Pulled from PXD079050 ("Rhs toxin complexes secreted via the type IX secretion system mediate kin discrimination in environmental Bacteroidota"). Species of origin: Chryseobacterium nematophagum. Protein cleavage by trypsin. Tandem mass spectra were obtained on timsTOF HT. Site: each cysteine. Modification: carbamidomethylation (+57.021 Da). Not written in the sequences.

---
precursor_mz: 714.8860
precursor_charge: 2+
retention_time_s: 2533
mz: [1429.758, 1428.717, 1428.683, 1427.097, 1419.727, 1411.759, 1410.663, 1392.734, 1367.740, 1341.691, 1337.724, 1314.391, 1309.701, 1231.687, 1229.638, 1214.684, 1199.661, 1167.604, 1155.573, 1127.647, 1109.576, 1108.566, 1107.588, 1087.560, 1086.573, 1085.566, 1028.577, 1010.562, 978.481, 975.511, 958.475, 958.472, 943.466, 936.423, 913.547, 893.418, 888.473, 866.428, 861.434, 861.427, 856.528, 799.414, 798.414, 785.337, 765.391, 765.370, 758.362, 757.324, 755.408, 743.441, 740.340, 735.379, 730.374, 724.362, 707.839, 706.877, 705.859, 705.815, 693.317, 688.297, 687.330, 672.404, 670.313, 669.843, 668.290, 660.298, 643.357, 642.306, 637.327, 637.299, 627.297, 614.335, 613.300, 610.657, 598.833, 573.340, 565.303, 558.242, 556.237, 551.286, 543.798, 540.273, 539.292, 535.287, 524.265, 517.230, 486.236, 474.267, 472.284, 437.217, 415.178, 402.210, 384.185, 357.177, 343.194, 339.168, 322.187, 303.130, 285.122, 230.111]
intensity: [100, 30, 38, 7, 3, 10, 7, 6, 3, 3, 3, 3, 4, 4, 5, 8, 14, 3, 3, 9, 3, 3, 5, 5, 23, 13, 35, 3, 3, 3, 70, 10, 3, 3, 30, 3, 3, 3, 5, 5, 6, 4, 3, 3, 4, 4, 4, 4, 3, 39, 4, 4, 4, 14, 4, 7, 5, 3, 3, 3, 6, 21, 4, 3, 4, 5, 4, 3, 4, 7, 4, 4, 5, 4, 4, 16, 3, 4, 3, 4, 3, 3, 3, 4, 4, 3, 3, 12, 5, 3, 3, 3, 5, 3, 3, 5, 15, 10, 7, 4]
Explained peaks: y4 474.267 | y5 573.340 | y6 672.404 | y7 743.441 | y8 856.528 | y9 913.547 | b3 303.130 | y10-NH3 1010.562 | y12-NH3++ 598.833 | b3-H2O 285.122 | b4-H2O 384.185 | b6-NH3 556.237
Shortlist:
1. TNSVNGLAVVGLER - 0.90
Modifications: none | Molecular formula: C60H105N19O21 | Monoisotopic mass: 1427.7732 Da | Precursor mass error: -11.0 ppm | Explained intensity: 19% | Backbone bonds with an ion: 7 of 13 | From protein: Zinc ribbon domain protein (D1631_13110, A0A3M7TI79) | Taxon: Chryseobacterium nematophagum | Neutral mass: 1427.757 Da | Order taken from the database: T1-S3, V4-N5, G11-R14